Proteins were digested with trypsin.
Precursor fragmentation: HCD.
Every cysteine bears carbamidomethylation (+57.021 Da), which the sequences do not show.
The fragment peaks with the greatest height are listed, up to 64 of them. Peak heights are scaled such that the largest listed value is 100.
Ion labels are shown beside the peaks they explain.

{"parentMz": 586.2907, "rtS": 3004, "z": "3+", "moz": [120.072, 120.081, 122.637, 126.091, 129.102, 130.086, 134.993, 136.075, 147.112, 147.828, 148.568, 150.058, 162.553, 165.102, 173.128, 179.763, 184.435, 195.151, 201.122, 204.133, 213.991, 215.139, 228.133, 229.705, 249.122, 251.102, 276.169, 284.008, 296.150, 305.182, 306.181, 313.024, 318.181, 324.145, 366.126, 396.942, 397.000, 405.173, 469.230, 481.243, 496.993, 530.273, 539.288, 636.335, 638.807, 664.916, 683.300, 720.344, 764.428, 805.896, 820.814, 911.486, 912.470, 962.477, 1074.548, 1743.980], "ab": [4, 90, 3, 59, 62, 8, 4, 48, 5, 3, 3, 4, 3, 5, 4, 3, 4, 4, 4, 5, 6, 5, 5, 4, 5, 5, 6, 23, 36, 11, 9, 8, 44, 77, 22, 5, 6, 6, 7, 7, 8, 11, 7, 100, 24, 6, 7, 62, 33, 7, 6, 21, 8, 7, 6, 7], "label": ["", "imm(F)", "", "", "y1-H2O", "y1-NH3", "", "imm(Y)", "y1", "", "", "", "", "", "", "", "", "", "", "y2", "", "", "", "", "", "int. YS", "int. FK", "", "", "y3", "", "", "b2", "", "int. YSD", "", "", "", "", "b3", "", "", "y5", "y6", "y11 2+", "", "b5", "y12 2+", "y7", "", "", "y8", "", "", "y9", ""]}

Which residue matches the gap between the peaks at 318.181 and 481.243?
The interval measures 163.062 and matches tyrosine (Y), residue mass 163.063.

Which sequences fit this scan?
[Acetyl]-FKYSDYFKPFSTGK
Posterior probability: 99%